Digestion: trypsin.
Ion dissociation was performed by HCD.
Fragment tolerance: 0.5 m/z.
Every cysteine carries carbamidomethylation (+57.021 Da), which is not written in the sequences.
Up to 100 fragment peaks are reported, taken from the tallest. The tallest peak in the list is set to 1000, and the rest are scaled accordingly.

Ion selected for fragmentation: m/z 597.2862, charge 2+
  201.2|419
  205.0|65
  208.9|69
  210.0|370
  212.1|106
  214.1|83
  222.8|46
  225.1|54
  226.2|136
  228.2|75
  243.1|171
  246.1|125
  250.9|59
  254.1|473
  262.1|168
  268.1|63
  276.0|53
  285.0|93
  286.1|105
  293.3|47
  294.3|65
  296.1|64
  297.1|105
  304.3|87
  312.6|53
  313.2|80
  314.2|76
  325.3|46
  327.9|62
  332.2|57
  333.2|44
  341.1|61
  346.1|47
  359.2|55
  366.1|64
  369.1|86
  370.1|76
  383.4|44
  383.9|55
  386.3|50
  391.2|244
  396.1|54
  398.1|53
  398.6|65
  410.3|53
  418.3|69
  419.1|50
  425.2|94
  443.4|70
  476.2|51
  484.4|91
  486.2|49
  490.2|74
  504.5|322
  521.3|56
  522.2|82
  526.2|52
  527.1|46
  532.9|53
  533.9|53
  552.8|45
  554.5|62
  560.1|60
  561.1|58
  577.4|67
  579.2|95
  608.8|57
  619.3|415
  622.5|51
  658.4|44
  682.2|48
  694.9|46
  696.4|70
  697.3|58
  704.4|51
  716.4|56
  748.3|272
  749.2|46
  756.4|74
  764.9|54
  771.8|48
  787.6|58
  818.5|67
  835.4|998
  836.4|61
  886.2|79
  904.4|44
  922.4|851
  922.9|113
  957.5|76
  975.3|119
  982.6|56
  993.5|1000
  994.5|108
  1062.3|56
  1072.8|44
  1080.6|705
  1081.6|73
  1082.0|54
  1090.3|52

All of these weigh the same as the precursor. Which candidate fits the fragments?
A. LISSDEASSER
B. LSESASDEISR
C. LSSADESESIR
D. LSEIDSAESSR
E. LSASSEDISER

E: LSASSEDISER. Ion matches (b and y): 6 for A, 6 for B, 8 for C, 6 for D and 12 for E.

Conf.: high
Peaks accounted for: 201.2: b2+; 304.3: y2+; 359.2: b4+; 391.2: y3+; 504.5: y4+; 619.3: y5+; 748.3: y6+; 749.2: y6+ M+1; 835.4: y7+; 836.4: y7+ M+1; 922.4: y8+; 993.5: y9+; 994.5: y9+ M+1; 1080.6: y10+; 1081.6: y10+ M+1